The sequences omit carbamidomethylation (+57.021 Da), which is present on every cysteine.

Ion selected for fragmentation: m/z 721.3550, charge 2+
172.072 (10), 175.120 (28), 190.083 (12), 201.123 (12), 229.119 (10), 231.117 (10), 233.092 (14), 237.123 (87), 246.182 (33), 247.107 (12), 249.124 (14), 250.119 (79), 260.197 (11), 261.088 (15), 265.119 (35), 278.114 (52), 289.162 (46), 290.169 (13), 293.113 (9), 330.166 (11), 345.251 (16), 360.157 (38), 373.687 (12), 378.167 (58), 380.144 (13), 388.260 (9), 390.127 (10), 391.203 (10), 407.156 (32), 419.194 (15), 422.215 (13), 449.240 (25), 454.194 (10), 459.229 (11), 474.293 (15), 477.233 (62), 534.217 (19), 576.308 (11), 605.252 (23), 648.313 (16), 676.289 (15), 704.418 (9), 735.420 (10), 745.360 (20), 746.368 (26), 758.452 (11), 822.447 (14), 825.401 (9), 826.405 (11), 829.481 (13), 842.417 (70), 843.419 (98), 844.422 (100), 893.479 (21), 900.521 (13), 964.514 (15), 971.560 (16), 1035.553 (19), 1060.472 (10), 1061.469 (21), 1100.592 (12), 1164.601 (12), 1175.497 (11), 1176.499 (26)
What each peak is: 260.197 (y2) | 388.260 (y3) | 735.420 (y6) | 822.447 (y7) | 893.479 (y8) | 964.514 (y9) | 1035.553 (y10) | 1164.601 (y11) | 278.114 (b2) | 407.156 (b3) | 829.481 (y8-CH4SO) | 900.521 (y9-CH4SO) | 971.560 (y10-CH4SO) | 1100.592 (y11-CH4SO) | 261.088 (b2-NH3) | 390.127 (b3-NH3) | 250.119 (a2)
What it could be:
  NYEAAASM[Oxidation]TVQLK (very high)
Mods: oxidation on M8 | Chemical formula: C61H100N16O22S | Theoretical neutral mass: 1440.6919 Da | Cleavages seen: 8 of 12 | Order not shown by the fragments: N1-Y2, M8-V10, L12-K13
Looks chimeric with: TYDGCPPPFDNR, charge 2, m/z 719.81; its peaks: 175.120 (y1) | 265.119 (b2) | 289.162 (y2) | 380.144 (b3) | 648.313 (y5) | 745.360 (y6) | 842.417 (y7)

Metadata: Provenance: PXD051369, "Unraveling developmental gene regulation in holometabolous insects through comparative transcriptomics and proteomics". The specimen is from Bombyx mori. Conditions of this sample: material: whole animal; time: egg, freshly laid (white); stage: egg. Cleaved with trypsin. Spectra were recorded on Orbitrap Exploris 480 using HCD fragmentation.